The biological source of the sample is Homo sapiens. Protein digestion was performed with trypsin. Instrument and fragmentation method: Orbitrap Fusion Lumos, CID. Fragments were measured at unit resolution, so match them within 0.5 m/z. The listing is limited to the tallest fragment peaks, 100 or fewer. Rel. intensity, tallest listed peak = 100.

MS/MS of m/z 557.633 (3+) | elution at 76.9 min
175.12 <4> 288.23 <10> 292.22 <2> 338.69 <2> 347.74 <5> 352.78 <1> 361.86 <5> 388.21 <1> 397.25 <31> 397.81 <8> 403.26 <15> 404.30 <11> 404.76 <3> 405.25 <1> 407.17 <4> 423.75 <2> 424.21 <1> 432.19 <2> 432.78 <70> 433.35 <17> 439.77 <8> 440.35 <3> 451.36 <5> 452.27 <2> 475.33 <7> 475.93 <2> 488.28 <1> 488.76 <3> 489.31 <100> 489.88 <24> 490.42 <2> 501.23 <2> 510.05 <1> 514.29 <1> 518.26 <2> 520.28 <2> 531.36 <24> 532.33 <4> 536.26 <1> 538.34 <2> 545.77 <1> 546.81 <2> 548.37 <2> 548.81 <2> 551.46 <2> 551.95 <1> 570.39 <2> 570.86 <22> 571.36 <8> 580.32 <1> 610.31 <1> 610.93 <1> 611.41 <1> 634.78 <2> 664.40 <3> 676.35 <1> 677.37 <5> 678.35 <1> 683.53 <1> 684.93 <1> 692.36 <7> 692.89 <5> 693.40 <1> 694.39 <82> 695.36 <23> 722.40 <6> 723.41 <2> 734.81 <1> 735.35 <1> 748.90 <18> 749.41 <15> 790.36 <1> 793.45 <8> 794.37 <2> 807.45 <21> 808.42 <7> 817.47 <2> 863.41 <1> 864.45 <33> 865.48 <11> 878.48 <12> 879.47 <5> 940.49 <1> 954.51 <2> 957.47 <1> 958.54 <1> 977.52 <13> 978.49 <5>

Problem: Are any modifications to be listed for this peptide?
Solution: Yes. Modification list: a TMTpro tag on the N-terminus.

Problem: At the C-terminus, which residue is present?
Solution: That is arginine (R).

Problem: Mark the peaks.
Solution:
y1 +R	175.12
y2 +I	288.23
y3 +D	403.26
y4 +Q	531.36
y5 +Y	694.39
y5++	347.74
y6 +I	807.45
y7 +A	878.48
y7++	439.77
y8++ +A	475.33
b4	722.40
b5 +A	793.45
b5++	397.25
b6 +A	864.45
b6++	432.78
b7 +I	977.52
b7++	489.31
b8++ +Y	570.86
b10++ +QD	692.36
b11++ +I	748.90
y5-NH3	677.37
b3-H2O	518.26
b6-H2O++	423.75
y4 13C	532.33
y5-NH3 13C	678.35
y5 13C	695.36
b4 13C	723.41
b5 13C	794.37
y6 13C	808.42
b6 13C	865.48
y7 13C	879.47
b7 13C	978.49

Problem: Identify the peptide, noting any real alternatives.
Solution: [+304.2071]-SGSWAAIYQDIR 99%

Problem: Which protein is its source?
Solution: Tyrosine-protein phosphatase non-receptor type 1 (PTPN1, P18031), residues 13 to 24.

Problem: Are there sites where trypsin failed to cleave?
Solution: None present.